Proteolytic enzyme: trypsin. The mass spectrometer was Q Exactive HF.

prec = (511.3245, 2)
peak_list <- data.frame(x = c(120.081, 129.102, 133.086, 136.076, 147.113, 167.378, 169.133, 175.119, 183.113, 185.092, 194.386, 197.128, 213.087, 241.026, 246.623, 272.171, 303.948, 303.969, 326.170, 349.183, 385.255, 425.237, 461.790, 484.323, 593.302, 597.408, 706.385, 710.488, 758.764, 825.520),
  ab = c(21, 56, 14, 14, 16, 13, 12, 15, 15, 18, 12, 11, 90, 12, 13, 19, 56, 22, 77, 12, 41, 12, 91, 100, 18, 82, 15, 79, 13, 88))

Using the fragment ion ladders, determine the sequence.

The precursor at m/z 511.3245, charge 2+, has a neutral mass of 1020.634 Da.

y series, reading in from the C-terminus, initial value water plus a proton (19.018):
y1 175.119: +156.101 = R
y2 272.171: +97.052 = P
y3 385.255: +113.084 = L/I
y4 484.323: +99.068 = V
y5 597.408: +113.085 = L/I
y6 710.488: +113.080 = L/I
y7 825.520: +115.032 = D
Final y -> MH+: 196.12 = maybe P + V; order not shown

b ions: N-terminus first, starting mass one proton (1.007):
b2 197.128: +196.121 = maybe P + V; order not shown
b4 425.237: +228.109 = maybe D + L/I, or E + V, or M + P; order not shown

Partial sequence: {196.121}DLLVLPR. Leu and Ile weigh the same, so both are written L.

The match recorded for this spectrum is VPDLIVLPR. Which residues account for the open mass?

- VP: calculated 196.121, observed 196.121
Whole peptide: calculated 1020.633 Da, measured 1020.634.

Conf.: 99%
Fragment ions:
* 169.133 = a2
* 175.119 = y1
* 185.092 = int. PD-CO
* 197.128 = b2
* 213.087 = int. PD
* 272.171 = y2
* 326.170 = int. PDL
* 385.255 = y3
* 425.237 = b4
* 461.790 = y8 2+
* 484.323 = y4
* 597.408 = y5
* 710.488 = y6
* 825.520 = y7